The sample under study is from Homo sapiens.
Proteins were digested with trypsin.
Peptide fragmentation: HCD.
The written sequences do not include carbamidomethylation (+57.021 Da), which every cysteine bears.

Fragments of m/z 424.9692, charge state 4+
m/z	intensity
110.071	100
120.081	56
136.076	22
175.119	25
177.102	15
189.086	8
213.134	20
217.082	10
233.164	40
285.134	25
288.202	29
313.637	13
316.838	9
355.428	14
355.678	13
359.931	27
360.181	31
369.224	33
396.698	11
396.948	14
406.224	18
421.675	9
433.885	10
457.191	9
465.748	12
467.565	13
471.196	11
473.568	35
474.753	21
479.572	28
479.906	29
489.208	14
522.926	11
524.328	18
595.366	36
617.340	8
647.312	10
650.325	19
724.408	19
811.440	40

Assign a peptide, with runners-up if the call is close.
LFHTSYHSQ[+0.9840]AVHIR - secure, 99%

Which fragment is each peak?
110.07 imm H, 120.08 imm F, 136.08 imm Y, 175.12 y1, 189.09 internal TS, 213.13 y3++, 217.08 internal SQ[+0.9840], 233.16 a2, 285.13 internal FH, 288.20 y2, 316.84 y8+++, 359.93 y12++++, 360.18 y12++++ isotope, 396.70 y13++++, 396.95 y13++++ isotope, 406.22 y7++, 433.89 y11+++, 465.75 y8-H2O++, 474.75 y8++, 479.57 y12+++, 479.91 y12+++ isotope, 489.21 internal HTSY, 524.33 y4, 595.37 y5, 650.33 y11++, 724.41 y6, 811.44 y7